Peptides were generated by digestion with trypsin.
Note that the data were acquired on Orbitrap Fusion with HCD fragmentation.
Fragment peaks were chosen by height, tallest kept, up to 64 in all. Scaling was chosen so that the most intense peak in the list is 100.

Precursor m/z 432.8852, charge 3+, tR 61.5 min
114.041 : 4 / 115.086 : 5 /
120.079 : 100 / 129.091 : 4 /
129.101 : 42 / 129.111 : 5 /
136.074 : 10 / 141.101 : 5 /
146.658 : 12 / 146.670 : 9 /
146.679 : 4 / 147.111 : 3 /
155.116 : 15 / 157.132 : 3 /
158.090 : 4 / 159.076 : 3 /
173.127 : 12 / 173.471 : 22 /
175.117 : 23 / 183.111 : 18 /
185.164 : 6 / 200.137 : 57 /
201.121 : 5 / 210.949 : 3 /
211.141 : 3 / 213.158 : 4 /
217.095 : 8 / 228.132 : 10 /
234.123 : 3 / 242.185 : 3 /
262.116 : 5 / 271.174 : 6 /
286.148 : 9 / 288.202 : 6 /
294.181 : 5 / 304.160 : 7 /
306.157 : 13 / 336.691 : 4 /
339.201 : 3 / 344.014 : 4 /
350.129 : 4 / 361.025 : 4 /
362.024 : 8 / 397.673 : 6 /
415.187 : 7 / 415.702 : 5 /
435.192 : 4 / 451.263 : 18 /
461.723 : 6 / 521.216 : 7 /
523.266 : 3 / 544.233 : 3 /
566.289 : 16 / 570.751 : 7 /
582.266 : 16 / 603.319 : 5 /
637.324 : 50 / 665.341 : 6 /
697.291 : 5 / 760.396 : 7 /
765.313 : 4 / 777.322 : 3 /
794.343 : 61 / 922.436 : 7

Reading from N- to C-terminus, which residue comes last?
Arginine, R.

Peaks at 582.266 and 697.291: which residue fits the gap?
Here the gap is 115.025, a match for aspartate (D) with its residue mass of 115.027.

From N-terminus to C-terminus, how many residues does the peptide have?
Number of residues: 10.

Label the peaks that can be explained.
immonium F at 120.079 | immonium R at 129.111 | y_1-NH3 at 158.090 | y_1 at 175.117 | a_2 at 234.123 | b_2 at 262.116 | y_2 at 306.157 | y_6 2+ at 397.673 | y_7 2+ at 461.723 | y_4 at 582.266 | y_5 at 697.291 | y_6-NH3 at 777.322 | y_6 at 794.343 | y_7 at 922.436

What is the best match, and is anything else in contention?
FNIKPDFEMR, probability 0.99

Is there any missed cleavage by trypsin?
None were missed.

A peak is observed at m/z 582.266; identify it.
The identity of the m/z 582.266 peak is y_4: the last 4 residues (FEMR), charge 1+.